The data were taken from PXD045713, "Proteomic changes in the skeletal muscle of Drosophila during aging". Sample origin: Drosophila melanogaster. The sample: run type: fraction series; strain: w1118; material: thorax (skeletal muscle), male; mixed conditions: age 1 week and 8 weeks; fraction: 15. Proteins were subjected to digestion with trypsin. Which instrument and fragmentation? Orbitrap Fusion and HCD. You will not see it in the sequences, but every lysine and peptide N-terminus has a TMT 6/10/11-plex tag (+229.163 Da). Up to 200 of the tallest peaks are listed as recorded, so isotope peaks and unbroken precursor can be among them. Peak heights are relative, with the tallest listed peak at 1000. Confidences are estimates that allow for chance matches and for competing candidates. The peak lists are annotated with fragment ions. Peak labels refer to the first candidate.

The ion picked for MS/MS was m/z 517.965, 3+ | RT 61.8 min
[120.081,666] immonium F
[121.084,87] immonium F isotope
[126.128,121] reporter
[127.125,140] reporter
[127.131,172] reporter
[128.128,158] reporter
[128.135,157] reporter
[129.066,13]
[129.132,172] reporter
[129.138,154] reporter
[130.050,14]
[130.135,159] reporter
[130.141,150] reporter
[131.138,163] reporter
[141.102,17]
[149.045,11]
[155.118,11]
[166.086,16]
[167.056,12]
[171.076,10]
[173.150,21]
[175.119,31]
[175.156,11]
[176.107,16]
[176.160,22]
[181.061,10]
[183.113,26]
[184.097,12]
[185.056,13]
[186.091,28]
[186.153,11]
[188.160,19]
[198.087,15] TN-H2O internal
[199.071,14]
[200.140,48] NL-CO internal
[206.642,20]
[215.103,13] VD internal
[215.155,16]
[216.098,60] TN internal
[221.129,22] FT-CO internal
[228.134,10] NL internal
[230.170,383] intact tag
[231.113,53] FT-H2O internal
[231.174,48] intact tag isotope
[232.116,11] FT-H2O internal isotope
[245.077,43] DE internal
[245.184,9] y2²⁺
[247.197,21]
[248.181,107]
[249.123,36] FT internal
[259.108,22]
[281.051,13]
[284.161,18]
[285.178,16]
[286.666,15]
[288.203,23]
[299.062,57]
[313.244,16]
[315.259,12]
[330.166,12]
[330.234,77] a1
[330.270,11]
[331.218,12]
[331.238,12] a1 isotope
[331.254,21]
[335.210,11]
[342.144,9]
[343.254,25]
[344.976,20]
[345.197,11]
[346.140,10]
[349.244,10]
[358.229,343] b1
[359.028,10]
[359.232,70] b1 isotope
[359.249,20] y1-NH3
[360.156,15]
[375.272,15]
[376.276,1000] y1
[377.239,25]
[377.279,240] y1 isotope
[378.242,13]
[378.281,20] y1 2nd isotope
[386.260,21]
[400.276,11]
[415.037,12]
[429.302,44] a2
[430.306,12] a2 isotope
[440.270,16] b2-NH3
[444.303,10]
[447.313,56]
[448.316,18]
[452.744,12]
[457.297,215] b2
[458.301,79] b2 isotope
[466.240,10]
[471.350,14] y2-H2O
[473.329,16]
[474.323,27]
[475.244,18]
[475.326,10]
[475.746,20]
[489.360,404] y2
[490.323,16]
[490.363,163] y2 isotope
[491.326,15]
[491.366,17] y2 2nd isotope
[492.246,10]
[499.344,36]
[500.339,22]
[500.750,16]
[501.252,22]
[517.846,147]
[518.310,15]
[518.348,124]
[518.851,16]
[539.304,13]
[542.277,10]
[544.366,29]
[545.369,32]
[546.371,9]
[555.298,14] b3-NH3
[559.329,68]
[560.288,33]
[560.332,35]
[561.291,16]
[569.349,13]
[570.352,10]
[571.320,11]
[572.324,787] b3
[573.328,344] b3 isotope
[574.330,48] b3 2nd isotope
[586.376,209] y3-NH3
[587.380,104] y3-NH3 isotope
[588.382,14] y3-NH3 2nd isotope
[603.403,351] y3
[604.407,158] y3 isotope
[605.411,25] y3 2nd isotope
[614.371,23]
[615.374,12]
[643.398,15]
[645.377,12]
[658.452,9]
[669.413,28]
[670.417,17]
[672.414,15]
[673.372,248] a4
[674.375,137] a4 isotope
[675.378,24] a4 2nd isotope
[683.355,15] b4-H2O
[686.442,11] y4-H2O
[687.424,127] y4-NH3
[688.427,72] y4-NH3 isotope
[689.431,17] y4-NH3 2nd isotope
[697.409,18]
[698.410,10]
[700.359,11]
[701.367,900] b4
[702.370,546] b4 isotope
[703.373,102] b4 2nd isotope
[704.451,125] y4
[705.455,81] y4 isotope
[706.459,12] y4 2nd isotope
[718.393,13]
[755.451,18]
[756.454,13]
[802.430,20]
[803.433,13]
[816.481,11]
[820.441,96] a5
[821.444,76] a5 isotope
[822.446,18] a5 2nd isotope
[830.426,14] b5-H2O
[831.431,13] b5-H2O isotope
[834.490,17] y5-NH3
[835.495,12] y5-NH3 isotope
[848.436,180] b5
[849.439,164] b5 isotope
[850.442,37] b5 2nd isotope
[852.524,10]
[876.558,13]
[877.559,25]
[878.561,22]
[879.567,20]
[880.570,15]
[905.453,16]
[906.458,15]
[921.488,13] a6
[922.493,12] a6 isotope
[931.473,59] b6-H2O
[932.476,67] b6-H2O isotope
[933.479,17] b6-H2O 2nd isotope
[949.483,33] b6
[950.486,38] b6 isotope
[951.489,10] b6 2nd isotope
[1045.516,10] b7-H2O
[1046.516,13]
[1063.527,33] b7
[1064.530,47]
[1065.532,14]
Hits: {"QVDEFTNLK": 0.99}
PTMs: only the fixed ones; Molecular formula: C64[13C]8H116N14[15N]2O21; Intensity explained: 83%; Protein: Nucleoprotein TPR (Mgtor, A1Z8P9); Protein positions: 1417-1425; Taxon: Drosophila melanogaster; Order taken from the database: none